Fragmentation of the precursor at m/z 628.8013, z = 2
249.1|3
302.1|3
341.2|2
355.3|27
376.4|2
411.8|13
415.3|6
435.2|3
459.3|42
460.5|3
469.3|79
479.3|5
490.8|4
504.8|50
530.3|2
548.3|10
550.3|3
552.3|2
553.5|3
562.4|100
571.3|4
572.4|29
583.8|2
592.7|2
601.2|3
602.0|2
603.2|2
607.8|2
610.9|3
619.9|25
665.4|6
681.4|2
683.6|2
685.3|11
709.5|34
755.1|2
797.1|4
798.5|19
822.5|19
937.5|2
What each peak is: 249.1: y2, 302.1: y3-H2O, 355.3: b4²⁺, 411.8: b5²⁺, 435.2: y4, 459.3: b2, 460.5: b2 13C, 469.3: b6²⁺, 504.8: b7²⁺, 530.3: y5-H2O, 548.3: y5, 562.4: b8²⁺, 572.4: b3, 619.9: precursor-H2O²⁺, 681.4: a4, 685.3: y6, 709.5: b4, 798.5: y7, 822.5: b5, 937.5: b6
Peptide candidates:
#1 [TMT6plex]-NDIHLDADD (0.99)
Modifications: a TMT 6/10/11-plex tag on the N-terminus
Formula: C49[13C]4H82N13[15N]O21
Calculated monoisotopic mass: 1255.5883 Da
Mass error: -0.2 ppm
Matched intensity: 89%
Cleavages seen: 7 of 8
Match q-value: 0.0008
Source protein: Protein SCAF11 (SCAF11, Q99590)
Residues: 1001-1009
Observed mass: 1255.588 Da
Peptide ends: one end was not made by the enzyme
Residues the ladder does not order: N1-D2

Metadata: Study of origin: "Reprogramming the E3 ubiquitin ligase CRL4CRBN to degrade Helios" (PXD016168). Derived from Homo sapiens. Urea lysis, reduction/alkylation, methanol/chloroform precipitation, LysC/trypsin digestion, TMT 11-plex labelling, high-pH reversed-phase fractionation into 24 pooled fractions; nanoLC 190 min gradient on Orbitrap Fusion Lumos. The sample: run type: fraction series; strain: Jurkat; material: cells; health: T-cell acute lymphoblastic leukemia cell line; time: 4 hours; tmt channels: vehicle (DMSO) x3, ALV1 1 µM, ALV2 1 µM; fraction: 23. Proteins were cut into peptides with trypsin. Which instrument and fragmentation? Orbitrap Fusion Lumos and CID. Fragment tolerance: 0.5 m/z.